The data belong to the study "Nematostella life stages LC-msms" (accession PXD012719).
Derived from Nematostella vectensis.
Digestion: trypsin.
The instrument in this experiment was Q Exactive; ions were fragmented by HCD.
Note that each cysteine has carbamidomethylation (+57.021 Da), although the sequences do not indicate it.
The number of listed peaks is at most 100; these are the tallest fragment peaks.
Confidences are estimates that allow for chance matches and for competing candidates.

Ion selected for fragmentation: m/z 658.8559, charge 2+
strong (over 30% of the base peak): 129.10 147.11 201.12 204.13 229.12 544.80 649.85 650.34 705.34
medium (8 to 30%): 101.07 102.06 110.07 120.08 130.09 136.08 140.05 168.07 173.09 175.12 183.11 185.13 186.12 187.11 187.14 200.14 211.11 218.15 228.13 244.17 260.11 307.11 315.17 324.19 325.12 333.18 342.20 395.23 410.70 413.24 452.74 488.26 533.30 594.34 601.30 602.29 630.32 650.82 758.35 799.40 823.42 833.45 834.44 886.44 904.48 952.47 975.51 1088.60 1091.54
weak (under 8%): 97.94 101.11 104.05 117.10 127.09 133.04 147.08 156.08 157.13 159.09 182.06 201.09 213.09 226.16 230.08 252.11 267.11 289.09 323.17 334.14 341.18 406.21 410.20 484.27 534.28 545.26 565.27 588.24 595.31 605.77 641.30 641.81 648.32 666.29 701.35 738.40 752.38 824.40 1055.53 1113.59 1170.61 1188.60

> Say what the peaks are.
147.11 -> y1 +K | 204.13 -> y2 +G | 333.18 -> y3 +E | 533.30 -> y5 +SL | 648.32 -> y6 +D | 705.34 -> y7 +G | 833.45 -> y8 +K | 904.48 -> y9 +A | 452.74 -> y9++ | 975.51 -> y10 +A | 488.26 -> y10++ | 1088.60 -> y11 +L | 544.80 -> y11++ | 594.34 -> y12++ +V | 229.12 -> b2 +EV | 342.20 -> b3 +L | 413.24 -> b4 +A | 484.27 -> b5 +A | 1113.59 -> b11 | 1170.61 -> b12 +G | 129.10 -> y1-H2O | 130.09 -> y1-NH3 | 186.12 -> y2-H2O | 187.11 -> y2-NH3 | 315.17 -> y3-H2O | 630.32 -> y6-H2O | 211.11 -> b2-H2O | 324.19 -> b3-H2O | 395.23 -> b4-H2O | 102.06 -> a1 | 201.12 -> a2 | 649.85 -> prec-H2O++ | 650.34 -> prec-NH3++ | 157.13 -> int LA-CO | 185.13 -> int LA | 200.14 -> int AK | 101.11 -> imm(K)

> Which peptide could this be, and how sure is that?
EVLAAKGDSLEGK, 99%